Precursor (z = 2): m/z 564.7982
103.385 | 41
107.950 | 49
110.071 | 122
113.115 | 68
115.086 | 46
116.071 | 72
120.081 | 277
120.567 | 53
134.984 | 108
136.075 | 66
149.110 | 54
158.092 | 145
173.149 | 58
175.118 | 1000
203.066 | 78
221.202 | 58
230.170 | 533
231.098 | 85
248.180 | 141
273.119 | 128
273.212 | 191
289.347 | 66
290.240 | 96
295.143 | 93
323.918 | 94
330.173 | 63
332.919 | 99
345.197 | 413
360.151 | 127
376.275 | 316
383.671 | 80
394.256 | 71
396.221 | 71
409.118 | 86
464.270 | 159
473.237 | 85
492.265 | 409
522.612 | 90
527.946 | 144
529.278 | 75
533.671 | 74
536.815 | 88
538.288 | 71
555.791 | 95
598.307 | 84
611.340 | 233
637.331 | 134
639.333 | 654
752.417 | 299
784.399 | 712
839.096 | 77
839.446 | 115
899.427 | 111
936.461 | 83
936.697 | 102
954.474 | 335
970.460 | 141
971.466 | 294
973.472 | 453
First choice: [TMT6plex]-DFFLSDR, probability 98%
Modified residues: a TMT 6/10/11-plex tag on the N-terminus | Elemental formula: C49[13C]4H78N11[15N]O15 | Theoretical neutral mass: 1127.5814 Da | Mass error: +0.4 ppm | Organism: Canis lupus | Measured neutral mass: 1127.582 Da | Residues whose order the peaks leave open: none
Ion assignments: 120.081 (imm(F)), 158.092 (y1-NH3), 175.118 (y1), 203.066 (internal SD), 230.170 (tag ion), 273.119 (y2-NH3), 295.143 (internal FF), 345.197 (b1), 360.151 (y3-NH3), 464.270 (a2), 473.237 (y4-NH3), 492.265 (b2), 555.791 (precursor-H2O++), 611.340 (a3), 637.331 (y5), 639.333 (b3), 752.417 (b4), 784.399 (y6), 839.446 (b5), 936.461 (b6-H2O), 954.474 (b6)

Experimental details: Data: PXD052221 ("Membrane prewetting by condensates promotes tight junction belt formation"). The sample originates from Canis lupus familiaris. Digested with trypsin. Recorded on Orbitrap Fusion Lumos.